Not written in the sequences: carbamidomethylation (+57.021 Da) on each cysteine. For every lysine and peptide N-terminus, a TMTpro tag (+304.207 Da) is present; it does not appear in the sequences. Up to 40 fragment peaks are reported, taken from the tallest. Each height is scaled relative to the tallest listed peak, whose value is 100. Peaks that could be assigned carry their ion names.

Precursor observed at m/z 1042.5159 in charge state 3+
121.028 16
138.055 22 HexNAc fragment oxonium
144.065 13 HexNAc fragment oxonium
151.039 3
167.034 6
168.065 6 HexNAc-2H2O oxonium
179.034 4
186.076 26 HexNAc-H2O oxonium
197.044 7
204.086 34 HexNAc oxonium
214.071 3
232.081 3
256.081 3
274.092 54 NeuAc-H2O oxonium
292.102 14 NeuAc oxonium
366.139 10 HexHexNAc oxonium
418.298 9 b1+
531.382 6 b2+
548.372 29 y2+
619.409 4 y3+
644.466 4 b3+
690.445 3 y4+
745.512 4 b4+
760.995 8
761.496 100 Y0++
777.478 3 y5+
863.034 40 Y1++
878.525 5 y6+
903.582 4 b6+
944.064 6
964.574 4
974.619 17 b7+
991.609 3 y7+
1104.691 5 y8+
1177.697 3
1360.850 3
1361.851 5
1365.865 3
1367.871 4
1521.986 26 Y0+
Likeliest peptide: ILLTSAAPK plus O-linked sugar of composition HexNAc2Hex2NeuAc3 (+1603.551 Da), site not determined, probability 0.90

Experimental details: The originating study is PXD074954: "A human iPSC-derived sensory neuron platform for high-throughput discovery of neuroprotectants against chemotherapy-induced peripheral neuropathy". The sample originates from Homo sapiens. Recorded for this sample: run type: fraction series; extract: Fe-NTA phosphopeptide enrichment; fraction: 4. Proteolysis: trypsin. How were the spectra acquired? On Orbitrap Ascend, using HCD.